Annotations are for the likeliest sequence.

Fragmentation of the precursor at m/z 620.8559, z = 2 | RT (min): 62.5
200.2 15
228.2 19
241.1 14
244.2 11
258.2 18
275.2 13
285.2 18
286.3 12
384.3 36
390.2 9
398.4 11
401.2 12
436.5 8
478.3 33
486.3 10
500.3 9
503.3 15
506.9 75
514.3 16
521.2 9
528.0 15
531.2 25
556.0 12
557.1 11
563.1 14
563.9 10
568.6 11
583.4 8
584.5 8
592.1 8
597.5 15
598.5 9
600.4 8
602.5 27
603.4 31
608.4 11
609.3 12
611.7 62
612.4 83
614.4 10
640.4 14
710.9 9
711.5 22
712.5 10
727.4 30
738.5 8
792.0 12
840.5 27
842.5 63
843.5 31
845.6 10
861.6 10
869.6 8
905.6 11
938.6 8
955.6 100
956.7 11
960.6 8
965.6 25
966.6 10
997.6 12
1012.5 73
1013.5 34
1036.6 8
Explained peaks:
- y_2, 244.2
- y_4, 500.3
- y_5, 614.4
- y_6, 727.4
- y_7, 840.5
- y_8, 955.6
- y_8++, 478.3
- y_9++, 528.0
- b_3, 401.2
- b_4, 514.3
- b_7, 869.6
- b_8, 997.6
- y_8-NH3, 938.6
- y_9-H2O, 1036.6
- b_5-H2O, 609.3
- a_2, 258.2
- a_4, 486.3
- precursor-H2O++, 611.7
- y_8 isotope, 956.7
Assignment: WVDLLNQKPK (99%)
Modifications: none
Chemical formula: C58H93N15O15
Error: -0.2 ppm
Explained intensity: 31%
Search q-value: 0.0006
From protein: Putative long chain fatty acid-CoA ligase VraA (NWMN_0123, A0A0H3K687)
Location: 678-687
Taxon: Staphylococcus aureus
Observed mass: 1239.697 Da

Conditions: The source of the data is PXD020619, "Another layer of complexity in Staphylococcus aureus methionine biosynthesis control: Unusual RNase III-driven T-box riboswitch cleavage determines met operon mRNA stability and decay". The material is from Staphylococcus aureus subsp. aureus str. Newman. The study examines how a T-box riboswitch and RNase III/RNase J-mediated RNA decay control the methionine biosynthesis operon metICFE-mdh in Staphylococcus aureus. For proteomics, bacteria grown in chemically defined medium without methionine were given methionine and sampled over time, both for label-free protein quantification and for protein half-life determination by a SILAC-style heavy/light arginine and lysine medium switch. Experimental condition: strain: Newman; material: cells; medium: chemically defined medium without methionine; treatment: methionine addition after methionine deprivation; dose: 10 mM methionine; time: 240 min after methionine addition; method: Orbitrap Elite, label-free. The proteins had been digested by trypsin. Peptide fragmentation: CID. Fragment masses are of low resolution, good to about 0.5 m/z.